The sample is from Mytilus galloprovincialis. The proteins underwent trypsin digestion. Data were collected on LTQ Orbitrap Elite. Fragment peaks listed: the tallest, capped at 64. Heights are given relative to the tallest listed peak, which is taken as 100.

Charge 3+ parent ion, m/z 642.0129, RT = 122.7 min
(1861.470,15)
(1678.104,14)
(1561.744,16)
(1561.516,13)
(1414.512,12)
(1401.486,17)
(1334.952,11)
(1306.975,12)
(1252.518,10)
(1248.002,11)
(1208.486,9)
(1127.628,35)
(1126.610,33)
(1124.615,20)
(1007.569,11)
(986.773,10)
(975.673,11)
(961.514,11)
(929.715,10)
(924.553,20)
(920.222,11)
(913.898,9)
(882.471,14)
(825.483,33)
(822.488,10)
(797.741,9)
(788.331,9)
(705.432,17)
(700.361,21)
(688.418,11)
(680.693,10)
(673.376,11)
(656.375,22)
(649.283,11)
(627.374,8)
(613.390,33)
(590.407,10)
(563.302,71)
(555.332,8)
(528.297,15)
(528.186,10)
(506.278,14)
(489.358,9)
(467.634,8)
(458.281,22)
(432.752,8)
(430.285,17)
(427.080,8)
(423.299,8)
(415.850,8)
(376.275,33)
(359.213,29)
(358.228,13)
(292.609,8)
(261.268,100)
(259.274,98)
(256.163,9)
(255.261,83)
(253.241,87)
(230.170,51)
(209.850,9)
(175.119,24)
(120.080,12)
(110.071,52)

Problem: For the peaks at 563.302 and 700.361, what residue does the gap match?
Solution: Between the peaks lies a gap of 137.059, matching histidine (H), for which the residue mass is 137.059.

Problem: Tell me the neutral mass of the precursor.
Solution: Neutral mass: 1923.017 Da; formula: (m/z − 1.00728) × 3.

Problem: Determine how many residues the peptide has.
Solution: 13 residues in total.

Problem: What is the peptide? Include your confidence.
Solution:
* [+229.1629]-EFGHVGTDFDTIK[+229.1629]	confident

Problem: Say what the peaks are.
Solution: immonium H 110.071; immonium F 120.080; cleaved tag 230.170; b1 359.213; y1 376.275; y2 489.358; b2 506.278; b3 563.302; y3 590.407; b4 700.361; y4 705.432
Probable co-eluting peptide: [+229.1629]-EVPTPELLR (2+, m/z 641.88): y1 175.119; b2 458.281; b3 555.332; y7 825.483; b6 882.471; y8 924.553